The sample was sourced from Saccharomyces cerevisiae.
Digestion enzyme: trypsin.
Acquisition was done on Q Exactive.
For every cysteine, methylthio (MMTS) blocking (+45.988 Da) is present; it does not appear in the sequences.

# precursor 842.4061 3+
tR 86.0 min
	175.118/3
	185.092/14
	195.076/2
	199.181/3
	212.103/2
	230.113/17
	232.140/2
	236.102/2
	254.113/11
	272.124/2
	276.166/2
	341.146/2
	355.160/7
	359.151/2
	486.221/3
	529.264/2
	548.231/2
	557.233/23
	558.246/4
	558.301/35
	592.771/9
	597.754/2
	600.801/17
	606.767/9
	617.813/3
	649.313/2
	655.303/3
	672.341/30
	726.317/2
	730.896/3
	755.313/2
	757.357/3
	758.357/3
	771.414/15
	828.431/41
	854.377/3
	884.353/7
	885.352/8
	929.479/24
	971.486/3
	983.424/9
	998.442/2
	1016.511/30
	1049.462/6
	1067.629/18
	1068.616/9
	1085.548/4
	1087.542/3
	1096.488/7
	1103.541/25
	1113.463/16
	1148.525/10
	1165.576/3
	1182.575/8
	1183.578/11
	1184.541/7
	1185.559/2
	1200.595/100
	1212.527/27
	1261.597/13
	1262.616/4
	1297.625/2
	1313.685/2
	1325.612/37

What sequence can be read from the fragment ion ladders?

From precursor m/z 842.4061 and charge 3+, the neutral mass comes to 2524.196 Da.

The y series goes from the C-terminus, and its starting value is water plus a proton (19.018):
y1 175.118: +156.100 = R
y2 276.166: +101.048 = T
y? 558.301: +282.135 = an open gap
y? 672.341: +114.040 = N
y? 771.414: +99.073 = V
y? 828.431: +57.017 = G
y? 929.479: +101.048 = T
y? 1016.511: +87.032 = S
y? 1103.541: +87.030 = S
y? 1200.595: +97.054 = P
y? 1313.685: +113.090 = L/I
From the final y ion to the full peptide (MH+): 1211.52 = an open gap

The b-ion series, read from the N-terminus, with a start of 1.007 (one proton):
b2 230.113: +229.106 = a gap (could be Q + T, in either order)
b3 359.151: +129.038 = E
b? 885.352: +526.201 = an open gap
b? 998.442: +113.090 = L/I
b? 1113.463: +115.021 = D
b? 1212.527: +99.064 = V
b? 1325.612: +113.085 = L/I

Sequence with mass gaps: <229.106>E<526.201>LDVLPSSTGVN<282.135>TR. Leu and Ile weigh the same, so both are written L.

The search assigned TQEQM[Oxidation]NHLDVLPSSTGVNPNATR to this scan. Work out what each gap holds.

TQ accounts for the 229.106 gap (calc. 229.106).
QM[Oxidation]NH accounts for the 526.201 gap (calc. 526.196).
PNA accounts for the 282.135 gap (calc. 282.133).
The whole peptide comes to 2524.198 Da, against 2524.196 measured.

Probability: 0.99
Marked peaks:
175.12  y1
185.09  int PS
212.10  b2-H2O
230.11  b2
254.11  int PSS-H2O
272.12  int PSS
276.17  y2
341.15  b3-H2O
359.15  b3
529.26  int PSSTGV
548.23  b9-H2O++
557.23  b9++
558.30  y5
600.80  y12++
606.77  b10++
672.34  y6
771.41  y7
828.43  y8
885.35  b7
929.48  y9
998.44  b8
1016.51  y10
1049.46  b9-CH4SO
1103.54  y11
1113.46  b9
1148.53  b10-CH4SO
1182.58  y12-H2O
1183.58  y12-NH3
1184.54  a10
1200.60  y12
1212.53  b10
1297.63  a11
1313.69  y13
1325.61  b11